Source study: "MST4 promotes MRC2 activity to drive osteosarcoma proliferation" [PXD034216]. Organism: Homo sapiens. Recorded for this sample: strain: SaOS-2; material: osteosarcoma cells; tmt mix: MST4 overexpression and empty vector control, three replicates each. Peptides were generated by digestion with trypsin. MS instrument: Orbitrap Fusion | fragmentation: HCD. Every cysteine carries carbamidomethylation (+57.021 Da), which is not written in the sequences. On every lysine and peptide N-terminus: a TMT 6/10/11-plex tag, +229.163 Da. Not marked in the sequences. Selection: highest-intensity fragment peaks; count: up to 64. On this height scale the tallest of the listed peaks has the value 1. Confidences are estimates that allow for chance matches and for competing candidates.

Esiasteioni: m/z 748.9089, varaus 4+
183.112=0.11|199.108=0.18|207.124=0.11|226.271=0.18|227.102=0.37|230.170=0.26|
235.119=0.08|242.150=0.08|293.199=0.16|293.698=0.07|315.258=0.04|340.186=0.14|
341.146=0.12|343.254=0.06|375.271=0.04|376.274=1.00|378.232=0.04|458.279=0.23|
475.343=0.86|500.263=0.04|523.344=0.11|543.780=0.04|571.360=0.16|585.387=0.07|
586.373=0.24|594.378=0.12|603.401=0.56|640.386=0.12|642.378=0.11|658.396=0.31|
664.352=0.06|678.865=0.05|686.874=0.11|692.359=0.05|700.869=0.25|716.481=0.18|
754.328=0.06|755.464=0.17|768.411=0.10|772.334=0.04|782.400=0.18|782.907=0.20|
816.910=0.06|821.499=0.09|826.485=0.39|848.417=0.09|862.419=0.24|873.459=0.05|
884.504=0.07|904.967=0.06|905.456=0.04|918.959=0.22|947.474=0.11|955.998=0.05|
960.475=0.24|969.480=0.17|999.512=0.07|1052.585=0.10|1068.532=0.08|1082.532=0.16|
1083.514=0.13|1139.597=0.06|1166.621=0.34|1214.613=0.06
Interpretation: IDISPAPENPHYCLTPELLQVK
Confidence: high
Modifications: only the fixed ones; Theoretical neutral mass: 2991.6145 Da; Precursor error: -2.7 ppm; Protein: Dedicator of cytokinesis protein 7 (DOCK7, Q96N67); Residues: 511-532; Protein's organism: Homo sapiens
Annotation: 199.108 [int TP], 207.124 [int PH-28], 227.102 [int PE], 230.170 [cleaved tag], 235.119 [int PH], 242.150 [int LQ], 315.258 [a1], 340.186 [int PEL], 341.146 [int PEN], 343.254 [b1], 376.274 [y1], 458.279 [b2], 475.343 [y2], 571.360 [b3], 585.387 [y3-18], 586.373 [y3-17], 603.401 [y3], 640.386 [b4-18], 658.396 [b4], 692.359 [b11-17(2+)], 700.869 [b11(2+)], 716.481 [y4], 782.400 [b12(2+)], 782.907 [b12(2+) 13C], 826.485 [b6], 862.419 [b13(2+)], 918.959 [b14(2+)], 960.475 [b15-18(2+)], 969.480 [b15(2+)], 1052.585 [b8], 1082.532 [b17(2+)], 1166.621 [b9]